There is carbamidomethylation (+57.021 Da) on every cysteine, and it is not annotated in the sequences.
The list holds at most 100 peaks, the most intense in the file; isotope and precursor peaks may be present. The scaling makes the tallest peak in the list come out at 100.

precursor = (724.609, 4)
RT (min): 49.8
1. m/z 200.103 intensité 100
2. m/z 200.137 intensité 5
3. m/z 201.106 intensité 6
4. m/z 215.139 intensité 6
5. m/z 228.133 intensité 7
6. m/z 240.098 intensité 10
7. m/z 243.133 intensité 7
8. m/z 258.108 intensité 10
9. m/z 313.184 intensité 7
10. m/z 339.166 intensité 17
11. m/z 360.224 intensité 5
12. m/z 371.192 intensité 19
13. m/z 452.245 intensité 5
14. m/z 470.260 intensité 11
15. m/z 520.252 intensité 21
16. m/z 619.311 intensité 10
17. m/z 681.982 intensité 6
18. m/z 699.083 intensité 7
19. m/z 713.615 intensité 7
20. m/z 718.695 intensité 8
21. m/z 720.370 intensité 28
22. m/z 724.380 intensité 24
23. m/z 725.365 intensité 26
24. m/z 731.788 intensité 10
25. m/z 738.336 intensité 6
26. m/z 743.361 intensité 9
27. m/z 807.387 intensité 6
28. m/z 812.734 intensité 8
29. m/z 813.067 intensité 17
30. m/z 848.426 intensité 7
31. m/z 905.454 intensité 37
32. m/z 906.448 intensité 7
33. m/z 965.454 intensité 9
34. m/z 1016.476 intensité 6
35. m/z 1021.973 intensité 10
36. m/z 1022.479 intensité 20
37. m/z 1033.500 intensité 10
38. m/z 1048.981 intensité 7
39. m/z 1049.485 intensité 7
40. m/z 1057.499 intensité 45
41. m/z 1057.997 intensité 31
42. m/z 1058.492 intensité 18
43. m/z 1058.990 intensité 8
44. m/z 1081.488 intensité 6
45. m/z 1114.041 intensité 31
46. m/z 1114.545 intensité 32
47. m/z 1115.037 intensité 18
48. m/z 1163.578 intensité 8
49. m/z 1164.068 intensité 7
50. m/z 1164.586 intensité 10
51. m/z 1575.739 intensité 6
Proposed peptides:
1. AQIEQVIANCEHK[+114.0429]NLQGQTVCNVK: 99%
Mods: a diglycine remnant of ubiquitin on K13; Molecular formula: C119H199N39O41S2; Calculated monoisotopic mass: 2894.4127 Da; Matched intensity: 71%; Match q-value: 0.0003; From protein: MKIAA0225 protein (Nup205, Q6ZQG1)
Fragment annotation:
ion	m/z
y3	360.22
y4	520.25
y5	619.31
y6	720.37
y7	848.43
y8	905.45
y9	1033.50
y16²⁺	1021.97
y17²⁺	1057.50
y18²⁺	1114.04
y19²⁺	1163.58
b2	200.10
b3	313.18
y9-NH3	1016.48
y17-NH3²⁺	1048.98
internal-QV-CO	200.14
internal-IE-CO	215.14
internal-QV	228.13
internal-EQ-H2O	240.10
internal-IE	243.13
internal-EQ	258.11
internal-QIE	371.19
internal-IEQV	470.26
b2 isotope	201.11
y16²⁺ isotope	1022.48
y17-NH3²⁺ isotope	1049.49
y17²⁺ isotope	1058.00
y17²⁺ 2nd isotope	1058.49
y17²⁺ 3rd isotope	1058.99
y18²⁺ isotope	1114.55

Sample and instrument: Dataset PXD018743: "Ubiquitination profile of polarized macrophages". This sample is of Mus musculus origin. Proteolysis: trypsin. Fragmentation by HCD; spectra measured on Q Exactive.